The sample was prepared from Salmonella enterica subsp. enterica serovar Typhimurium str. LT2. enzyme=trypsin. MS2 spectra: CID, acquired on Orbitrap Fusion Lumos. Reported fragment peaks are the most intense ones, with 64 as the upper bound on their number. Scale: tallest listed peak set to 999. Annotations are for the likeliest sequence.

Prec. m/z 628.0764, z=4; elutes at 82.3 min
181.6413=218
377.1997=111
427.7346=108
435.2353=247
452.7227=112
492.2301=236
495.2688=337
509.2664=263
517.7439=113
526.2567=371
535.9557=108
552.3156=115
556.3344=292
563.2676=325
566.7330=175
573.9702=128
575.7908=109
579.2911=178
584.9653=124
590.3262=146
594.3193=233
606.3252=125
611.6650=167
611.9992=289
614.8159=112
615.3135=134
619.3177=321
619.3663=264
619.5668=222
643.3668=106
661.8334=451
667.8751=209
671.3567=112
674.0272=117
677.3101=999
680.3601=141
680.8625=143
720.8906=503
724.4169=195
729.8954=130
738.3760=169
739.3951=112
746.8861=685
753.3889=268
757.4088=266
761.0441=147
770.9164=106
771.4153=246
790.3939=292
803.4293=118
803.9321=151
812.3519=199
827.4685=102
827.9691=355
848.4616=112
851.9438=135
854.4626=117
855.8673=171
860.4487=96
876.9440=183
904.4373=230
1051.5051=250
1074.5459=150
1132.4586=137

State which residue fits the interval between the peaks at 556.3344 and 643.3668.
The difference is 87.0324, which corresponds to serine (S), residue mass 87.0320.

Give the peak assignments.
377.1997 -> y3, 452.7227 -> y8 2+, 492.2301 -> y4, 517.7439 -> y9-NH3 2+, 526.2567 -> y9 2+, 556.3344 -> b5, 563.2676 -> y5, 575.7908 -> y10 2+, 643.3668 -> b6, 661.8334 -> y12 2+, 677.3101 -> y6, 738.3760 -> y14-NH3 2+, 739.3951 -> b7-H2O, 746.8861 -> y14 2+, 757.4088 -> b7, 790.3939 -> y7, 854.4626 -> b8, 876.9440 -> y16 2+, 904.4373 -> y8, 1051.5051 -> y9, 1074.5459 -> b10

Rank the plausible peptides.
VIETLSNPYGIATVFNLNADETK (prob. 99%)

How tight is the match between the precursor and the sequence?
+0.7 ppm, based on a calculated m/z of 628.0760.

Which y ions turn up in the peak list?
y3, y4, y5, y6, y7, y8, y9, y10, y12, y14 and y16.

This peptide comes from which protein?
Propanediol dehydratase-reactivating factor large subunit (pduG, O31043, Salmonella typhimurium), residues 207 to 229; number of other genes with the same peptide: 15.

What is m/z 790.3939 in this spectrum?
What appears at m/z 790.3939 is y7, namely the last 7 residues (LNADETK), charge 1+.